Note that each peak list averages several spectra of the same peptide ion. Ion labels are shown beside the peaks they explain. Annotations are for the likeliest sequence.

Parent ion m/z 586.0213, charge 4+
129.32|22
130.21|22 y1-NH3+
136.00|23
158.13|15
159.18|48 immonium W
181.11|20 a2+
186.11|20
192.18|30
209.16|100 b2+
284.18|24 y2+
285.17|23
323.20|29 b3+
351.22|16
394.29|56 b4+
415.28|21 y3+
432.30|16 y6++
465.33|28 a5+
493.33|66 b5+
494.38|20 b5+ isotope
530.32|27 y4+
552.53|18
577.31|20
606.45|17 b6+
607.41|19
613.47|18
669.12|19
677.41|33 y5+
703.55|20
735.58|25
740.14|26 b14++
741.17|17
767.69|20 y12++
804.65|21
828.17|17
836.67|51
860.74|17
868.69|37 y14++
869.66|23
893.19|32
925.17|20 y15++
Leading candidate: AHNAVISDM(ox)RPGVNWM(ox)DMHK, 0.80 / AHNAVISDM(ox)RPGVNWMDM(ox)HK, 0.10 / AHNAVISDM(ox)RPGVNW(ox)MDMHK, 0.05
The doubt is over which residue is modified.

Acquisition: The sample analysed here came from Zea mays. MS/MS fragmentation: HCD. Expect fragment mass errors of up to 0.5 m/z.